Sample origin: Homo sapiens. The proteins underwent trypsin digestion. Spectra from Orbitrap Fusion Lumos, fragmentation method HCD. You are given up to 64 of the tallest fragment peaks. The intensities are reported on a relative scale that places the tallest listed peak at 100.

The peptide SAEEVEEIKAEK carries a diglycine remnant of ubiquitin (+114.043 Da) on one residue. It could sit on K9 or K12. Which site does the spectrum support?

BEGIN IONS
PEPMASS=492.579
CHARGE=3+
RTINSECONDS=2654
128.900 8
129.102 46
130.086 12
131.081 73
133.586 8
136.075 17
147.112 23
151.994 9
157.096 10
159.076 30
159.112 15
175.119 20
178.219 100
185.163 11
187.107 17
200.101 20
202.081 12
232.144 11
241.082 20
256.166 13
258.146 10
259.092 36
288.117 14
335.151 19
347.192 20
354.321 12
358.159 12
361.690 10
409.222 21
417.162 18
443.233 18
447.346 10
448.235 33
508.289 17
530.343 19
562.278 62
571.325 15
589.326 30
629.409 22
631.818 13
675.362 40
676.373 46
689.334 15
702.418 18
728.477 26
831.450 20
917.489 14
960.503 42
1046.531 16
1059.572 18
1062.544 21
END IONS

The ion evidence from y1 at 147.112 and y3 at 347.192 matches a modified K9 and not a modification on K12. The position is K9, as in SAEEVEEIK(gg)AEK.

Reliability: 99%
Identified fragments:
129.10 → y1-H2O
130.09 → y1-NH3
131.08 → a2
147.11 → y1
159.08 → b2
258.15 → y2-H2O
288.12 → b3
347.19 → y3
358.16 → internal-EEV
417.16 → b4
571.33 → y4-H2O
589.33 → y4
702.42 → y5
831.45 → y6
960.50 → y7
1059.57 → y8